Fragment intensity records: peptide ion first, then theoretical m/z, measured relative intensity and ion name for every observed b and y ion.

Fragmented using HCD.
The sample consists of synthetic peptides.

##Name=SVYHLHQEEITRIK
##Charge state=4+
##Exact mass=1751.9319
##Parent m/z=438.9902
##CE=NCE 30
           M/Z  abundance [%]     annotation
       147.113             15             y1
       187.108             36             b2
       259.176              3          y4^2+
       260.197              6             y2
       315.719             12          y5^2+
       385.216              6          y9^3+
       416.298              9             y3
       422.910              3         y10^3+
       444.761              3          y7^2+
       468.597             67         y11^3+
       487.230              3             b4
       497.741              6          b8^2+
       508.790             15          y8^2+
       517.346             61             y4
       522.951            100         y12^3+
       555.974              6         y13^3+
       562.262              6          b9^2+
       577.320             39          y9^2+
       600.314              3             b5
       630.430             42             y5
       633.862             58         y10^2+
       702.391             27         y11^2+
       759.472             39             y6
       783.923              3         y12^2+
       888.515             30             y7
      1016.573             18             y8
      1153.632              6             y9
//

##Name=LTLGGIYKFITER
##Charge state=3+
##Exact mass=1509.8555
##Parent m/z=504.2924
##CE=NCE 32
           M/Z  abundance [%]     annotation
       175.119             13             y1
       215.139             29             b2
       304.162              2             y2
       397.232              5          y6^2+
       405.209             16             y3
       442.266              2             b5
       478.764             10          y7^2+
       518.293             20             y4
       535.306              4          y8^2+
       563.816             16          y9^2+
       592.327             79         y10^2+
       648.869            100         y11^2+
       665.362             58             y5
       699.393             54         y12^2+
       793.457             34             y6
       956.520             46             y7
       993.577              1             b9
      1069.604              3             y8
      1126.625              4             y9
      1183.647             16            y10
//

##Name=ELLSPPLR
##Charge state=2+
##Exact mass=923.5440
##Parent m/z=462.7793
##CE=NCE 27
           M/Z  abundance [%]     annotation
       175.119              3             y1
       241.658             34          y4^2+
       243.134             30             b2
       285.174              8          y5^2+
       341.716              2          y6^2+
       356.218              4             b3
       385.256             13             y3
       443.250              2             b4
       482.309            100             y4
       569.341             75             y5
       682.425             56             y6
//

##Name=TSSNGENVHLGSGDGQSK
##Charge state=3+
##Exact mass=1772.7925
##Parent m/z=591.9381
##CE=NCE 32
           M/Z  abundance [%]     annotation
       147.113             14             y1
       189.087             58             b2
       234.145             38             y2
       419.225             46             y4
       493.239             25         y10^2+
       542.773              6         y11^2+
       591.273             19             y6
       599.794             19         y12^2+
       664.315             18         y13^2+
       678.305             22             y7
       692.826             55         y14^2+
       735.327            100             y8
       749.848             40         y15^2+
       793.364             76         y16^2+
       836.880             21         y17^2+
       848.411             58             y9
       985.470             62            y10
      1084.538              7            y11
//

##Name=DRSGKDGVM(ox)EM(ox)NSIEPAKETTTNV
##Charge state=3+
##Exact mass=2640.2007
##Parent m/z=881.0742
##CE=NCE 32
           M/Z  abundance [%]     annotation
       118.086             11             y1
       232.129             64             y2
       272.135             26             b2
       330.159              5          b6^2+
       333.177             22             y3
       359.167             10             b3
       434.225              9             y4
       480.753              8          y9^2+
       481.722              5          b9^2+
       535.272              5             y5
       544.284             38             b5
       545.275              9         y10^2+
       546.243             21         b10^2+
       619.761             15         b11^2+
       659.311             83             b6
       664.315              6             y6
       676.782             34         b12^2+
       716.332             16             b7
       720.298             48         b13^2+
       776.840             25         b14^2+
       815.401             54             b8
       841.361             61         b15^2+
       960.500            100             y9
       963.445             11         y17^2+
      1089.542             31            y10
      1091.479             13            b10
      1202.626             11            y11
      1263.594              7         y23^2+
//